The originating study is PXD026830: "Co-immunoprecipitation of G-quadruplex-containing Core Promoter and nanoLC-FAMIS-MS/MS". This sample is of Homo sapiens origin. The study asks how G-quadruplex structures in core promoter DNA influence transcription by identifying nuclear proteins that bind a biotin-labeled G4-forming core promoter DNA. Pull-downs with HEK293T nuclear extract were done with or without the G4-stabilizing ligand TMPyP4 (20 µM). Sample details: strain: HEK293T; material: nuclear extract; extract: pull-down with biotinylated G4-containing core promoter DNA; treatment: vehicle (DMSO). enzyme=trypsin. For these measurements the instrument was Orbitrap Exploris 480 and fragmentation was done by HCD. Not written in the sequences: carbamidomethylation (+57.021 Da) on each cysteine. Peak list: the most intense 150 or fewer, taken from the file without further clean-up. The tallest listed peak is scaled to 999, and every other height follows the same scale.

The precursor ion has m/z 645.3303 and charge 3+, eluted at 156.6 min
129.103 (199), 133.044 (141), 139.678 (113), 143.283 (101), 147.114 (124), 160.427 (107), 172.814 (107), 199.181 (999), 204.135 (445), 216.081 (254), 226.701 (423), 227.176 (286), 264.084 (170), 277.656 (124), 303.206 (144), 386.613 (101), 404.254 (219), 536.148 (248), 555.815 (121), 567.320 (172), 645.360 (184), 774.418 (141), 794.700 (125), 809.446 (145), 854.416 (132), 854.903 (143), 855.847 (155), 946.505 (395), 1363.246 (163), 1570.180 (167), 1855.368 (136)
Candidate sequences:
1. IICMEDLIHEIYTVGK, probability 99%
Formula: C86H140N20O26S2; Theoretical neutral mass: 1932.9689 Da; Share of listed intensity explained: 52%; Backbone bonds with an ion: 8 of 15; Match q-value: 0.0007; Protein match: Large ribosomal subunit protein uL30 (RPL7, P18124); Protein positions: 184-199; Protein's organism: Homo sapiens; Precursor neutral mass: 1932.969 Da
Marked peaks: a2 199.181, y2 204.135, y8 946.505, b2 227.176, y4 404.254, y1-H2O 129.103, y5 567.320, y7 809.446, y3 303.206, Imm-C(cam) 133.044, y14++ 854.416, y1 147.114